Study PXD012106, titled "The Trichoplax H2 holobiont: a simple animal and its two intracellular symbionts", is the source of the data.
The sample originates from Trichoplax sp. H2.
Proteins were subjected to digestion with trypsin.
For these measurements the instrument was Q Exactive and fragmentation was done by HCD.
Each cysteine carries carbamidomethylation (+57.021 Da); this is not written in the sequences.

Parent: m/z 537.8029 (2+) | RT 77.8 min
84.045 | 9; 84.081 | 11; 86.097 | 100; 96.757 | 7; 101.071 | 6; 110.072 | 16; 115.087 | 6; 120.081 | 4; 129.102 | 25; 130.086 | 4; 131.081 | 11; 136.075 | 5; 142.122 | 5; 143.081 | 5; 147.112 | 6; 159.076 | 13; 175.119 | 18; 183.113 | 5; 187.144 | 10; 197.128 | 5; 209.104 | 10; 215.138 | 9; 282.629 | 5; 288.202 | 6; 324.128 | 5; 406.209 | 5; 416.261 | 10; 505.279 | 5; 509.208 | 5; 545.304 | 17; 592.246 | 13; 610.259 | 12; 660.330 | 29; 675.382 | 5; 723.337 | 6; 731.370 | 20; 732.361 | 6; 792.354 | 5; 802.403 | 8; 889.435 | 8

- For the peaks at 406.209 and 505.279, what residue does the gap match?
  The step is 99.070; valine (V) has residue mass 99.068 and matches it.

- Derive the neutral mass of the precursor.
  Evaluating 2 × (m/z − 1.00728) gives 1073.591 Da.

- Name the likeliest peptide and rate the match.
  1. LTGQAVVMQK | near certain

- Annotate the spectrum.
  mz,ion
84.045,imm(Q-NH3)
84.081,imm(K-NH3)
86.097,imm(L/I)
101.071,imm(Q)
129.102,y1-H2O
130.086,y1-NH3
147.112,y1
187.144,a2
197.128,b2-H2O
215.138,b2
406.209,y3
505.279,y4
675.382,y6
Probable second peptide in the scan: AHDQGTLSAADEQLR, 3+, precursor 537.93. Ions: y1 175.119, b2 209.104, y2 288.202, b3 324.128, y3 416.261, b5 509.208, y4 545.304, b6 610.259, y5 660.330, b7 723.337, y6 731.370, y7 802.403, y8 889.435